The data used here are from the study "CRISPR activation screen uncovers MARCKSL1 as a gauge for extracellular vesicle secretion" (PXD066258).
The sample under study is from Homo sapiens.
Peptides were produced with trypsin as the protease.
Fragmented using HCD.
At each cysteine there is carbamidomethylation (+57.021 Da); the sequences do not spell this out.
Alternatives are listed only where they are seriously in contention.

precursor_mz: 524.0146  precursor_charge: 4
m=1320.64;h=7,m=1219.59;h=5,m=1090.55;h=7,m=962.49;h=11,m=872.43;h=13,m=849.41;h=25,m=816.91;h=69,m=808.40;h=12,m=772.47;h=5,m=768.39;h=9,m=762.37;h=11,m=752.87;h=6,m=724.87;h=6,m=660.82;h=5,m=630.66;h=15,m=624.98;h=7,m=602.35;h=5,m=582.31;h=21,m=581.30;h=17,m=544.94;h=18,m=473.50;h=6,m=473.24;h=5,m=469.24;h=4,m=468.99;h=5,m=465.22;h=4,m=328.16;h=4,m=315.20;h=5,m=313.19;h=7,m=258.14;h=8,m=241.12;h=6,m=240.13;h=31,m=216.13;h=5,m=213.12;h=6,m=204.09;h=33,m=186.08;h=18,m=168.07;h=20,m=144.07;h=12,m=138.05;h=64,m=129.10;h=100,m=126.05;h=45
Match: KEPSKTEQLSCMRPAK and O-linked sugar of composition HexNAc1 (+203.079 Da), position not fixed by the fragments - high
Precursor neutral mass: 2092.029 Da
Assignments: 129.10 is y1-H2O, 138.05 is oxonium HexNAc fragment, 144.07 is oxonium HexNAc fragment, 168.07 is oxonium HexNAc-2H2O, 186.08 is oxonium HexNAc-H2O, 204.09 is oxonium HexNAc, 216.13 is SK internal, 240.13 is b2-H2O, 241.12 is b2-NH3, 258.14 is b2, 313.19 is PSK internal, 315.20 is y3, 544.94 is y14 3+, 602.35 is y5, 630.66 is Y0 3+, 660.82 is y11 2+, 724.87 is y12 2+, 762.37 is y6, 768.39 is y13 2+, 808.40 is y14-NH3 2+, 816.91 is y14 2+, 849.41 is y7, 872.43 is b15 2+, 962.49 is y8, 1090.55 is y9, 1219.59 is y10, 1320.64 is y11